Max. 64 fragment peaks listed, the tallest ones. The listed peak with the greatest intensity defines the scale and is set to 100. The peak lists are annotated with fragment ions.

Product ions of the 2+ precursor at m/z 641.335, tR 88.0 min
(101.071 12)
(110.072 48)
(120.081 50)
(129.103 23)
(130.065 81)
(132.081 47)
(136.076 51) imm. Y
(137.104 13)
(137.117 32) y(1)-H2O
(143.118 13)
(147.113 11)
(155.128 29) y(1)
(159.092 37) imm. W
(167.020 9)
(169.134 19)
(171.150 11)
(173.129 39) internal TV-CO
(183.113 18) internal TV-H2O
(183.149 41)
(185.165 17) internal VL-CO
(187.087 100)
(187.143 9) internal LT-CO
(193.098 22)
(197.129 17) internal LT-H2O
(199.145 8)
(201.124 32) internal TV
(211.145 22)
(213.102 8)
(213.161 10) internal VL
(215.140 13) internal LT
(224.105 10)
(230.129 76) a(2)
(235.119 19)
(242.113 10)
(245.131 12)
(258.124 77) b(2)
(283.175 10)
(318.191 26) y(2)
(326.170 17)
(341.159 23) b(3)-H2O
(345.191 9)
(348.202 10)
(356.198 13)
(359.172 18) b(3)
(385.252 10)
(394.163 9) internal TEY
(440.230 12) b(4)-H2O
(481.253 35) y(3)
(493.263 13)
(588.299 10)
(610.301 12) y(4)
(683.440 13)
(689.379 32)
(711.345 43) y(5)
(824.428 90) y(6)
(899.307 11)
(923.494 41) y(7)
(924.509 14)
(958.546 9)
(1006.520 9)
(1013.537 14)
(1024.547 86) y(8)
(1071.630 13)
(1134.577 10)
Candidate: AWTVLTEYYK[Label:13C(6)15N(2)]
Probability correct: 99%
Modified residues: a heavy SILAC label on K10
Elemental formula: C56[13C]6H88N10[15N]2O17
Backbone bonds with an ion: 8 of 9
Neutral mass: 1280.655 Da
Order taken from the database: A1-W2

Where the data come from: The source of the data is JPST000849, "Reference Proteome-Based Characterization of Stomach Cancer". Sample from Homo sapiens. Experimental condition: strain: SNU-1; material: cells; health: stomach cancer; fraction: fraction 7. Enzymatic digestion was performed using trypsin. Spectra from Q Exactive, fragmentation method HCD.